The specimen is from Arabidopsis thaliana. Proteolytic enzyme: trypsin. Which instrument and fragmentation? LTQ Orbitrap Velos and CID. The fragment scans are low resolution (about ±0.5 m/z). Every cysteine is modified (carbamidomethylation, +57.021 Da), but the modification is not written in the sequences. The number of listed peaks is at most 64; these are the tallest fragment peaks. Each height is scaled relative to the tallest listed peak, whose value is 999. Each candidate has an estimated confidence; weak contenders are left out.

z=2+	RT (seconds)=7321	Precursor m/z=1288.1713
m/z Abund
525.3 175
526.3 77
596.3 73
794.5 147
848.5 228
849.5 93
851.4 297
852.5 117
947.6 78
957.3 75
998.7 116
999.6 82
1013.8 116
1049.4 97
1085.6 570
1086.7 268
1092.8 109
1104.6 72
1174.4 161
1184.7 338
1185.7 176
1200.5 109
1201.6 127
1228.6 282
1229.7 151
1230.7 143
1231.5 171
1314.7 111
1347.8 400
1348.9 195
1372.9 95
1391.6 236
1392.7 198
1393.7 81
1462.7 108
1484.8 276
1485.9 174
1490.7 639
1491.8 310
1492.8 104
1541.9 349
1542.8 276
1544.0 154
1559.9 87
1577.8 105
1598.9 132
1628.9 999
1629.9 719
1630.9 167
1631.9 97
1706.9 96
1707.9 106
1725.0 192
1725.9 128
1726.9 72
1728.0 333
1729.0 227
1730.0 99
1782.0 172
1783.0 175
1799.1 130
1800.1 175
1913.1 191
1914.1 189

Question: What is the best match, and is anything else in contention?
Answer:
1) DIYSALNAVSGHYVSFGPTAPIPAK (confident, 99%)

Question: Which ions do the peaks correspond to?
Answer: 525.3 y5; 596.3 y6; 794.5 y8; 851.4 y9; 998.7 y10; 1085.6 y11; 1184.7 y12; 1347.8 y13; 1484.8 y14; 1541.9 y15; 1628.9 y16; 1728.0 y17; 1799.1 y18; 1913.1 y19; 957.3 y19(2+); 1013.8 y20(2+); 1092.8 y22(2+); 1174.4 y23(2+); 848.5 b8; 947.6 b9; 1228.6 b12; 1391.6 b13; 1490.7 b14; 1577.8 b15; 1725.0 b16; 1559.9 b15-H2O; 1706.9 b16-H2O; 1782.0 y18-NH3 or b17; 526.3 y5 13C; 849.5 b8 13C; 852.5 y9 13C; 999.6 y10 13C; 1086.7 y11 13C; 1185.7 y12 13C; 1229.7 b12 13C; 1348.9 y13 13C; 1392.7 b13 13C; 1485.9 y14 13C; 1491.8 b14 13C; 1542.8 y15 13C; 1629.9 y16 13C; 1725.9 b16 13C; 1729.0 y17 13C; 1800.1 y18 13C; 1914.1 y19 13C